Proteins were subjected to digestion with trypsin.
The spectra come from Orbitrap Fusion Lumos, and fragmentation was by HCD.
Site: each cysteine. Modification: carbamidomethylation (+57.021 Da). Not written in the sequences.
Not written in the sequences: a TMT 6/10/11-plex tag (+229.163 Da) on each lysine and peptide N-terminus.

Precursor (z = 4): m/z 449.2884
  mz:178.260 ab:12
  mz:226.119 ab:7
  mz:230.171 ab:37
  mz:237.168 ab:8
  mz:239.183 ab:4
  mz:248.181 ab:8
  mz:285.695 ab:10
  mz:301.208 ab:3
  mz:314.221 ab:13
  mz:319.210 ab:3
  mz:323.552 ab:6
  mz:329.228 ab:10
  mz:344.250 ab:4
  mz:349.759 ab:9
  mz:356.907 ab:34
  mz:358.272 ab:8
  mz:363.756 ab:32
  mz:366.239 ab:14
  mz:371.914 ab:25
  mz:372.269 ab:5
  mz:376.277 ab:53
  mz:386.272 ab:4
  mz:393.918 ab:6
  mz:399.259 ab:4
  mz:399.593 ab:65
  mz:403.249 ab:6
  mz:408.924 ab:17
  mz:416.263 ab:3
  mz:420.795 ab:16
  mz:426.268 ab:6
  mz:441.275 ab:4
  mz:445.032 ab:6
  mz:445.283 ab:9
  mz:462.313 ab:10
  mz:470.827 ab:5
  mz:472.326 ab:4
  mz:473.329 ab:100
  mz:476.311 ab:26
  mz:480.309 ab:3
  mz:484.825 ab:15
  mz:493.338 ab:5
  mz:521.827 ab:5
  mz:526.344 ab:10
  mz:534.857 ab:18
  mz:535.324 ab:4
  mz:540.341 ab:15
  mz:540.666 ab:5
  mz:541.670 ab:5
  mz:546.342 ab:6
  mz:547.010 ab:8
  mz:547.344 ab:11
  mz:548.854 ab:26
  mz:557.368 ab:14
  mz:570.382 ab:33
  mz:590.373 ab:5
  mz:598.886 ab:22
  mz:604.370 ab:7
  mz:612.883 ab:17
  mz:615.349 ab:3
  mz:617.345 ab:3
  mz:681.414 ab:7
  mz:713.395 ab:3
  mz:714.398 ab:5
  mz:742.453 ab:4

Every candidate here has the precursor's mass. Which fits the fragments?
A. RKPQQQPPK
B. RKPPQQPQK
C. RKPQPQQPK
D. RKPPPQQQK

Option A. Number of matched b and y ions: 15 for A, 4 for B, 9 for C and 4 for D.

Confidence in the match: 0.99
Peaks accounted for:
  226.119 internal PQ
  230.171 whole tag
  237.168 y2^2
  285.695 y3^2
  323.552 b4^3
  363.756 b2-17^2
  366.239 b5^3
  372.269 b2^2
  376.277 y1
  386.272 b1
  408.924 b6^3
  420.795 b3^2
  441.275 b7^3
  445.032 parent-17^4
  445.283 parent-17^4+i
  473.329 y2
  476.311 b4-17^2
  484.825 b4^2
  540.341 b5-17^2
  548.854 b5^2
  570.382 y3
  604.370 b6-17^2
  612.883 b6^2
  681.414 y4-17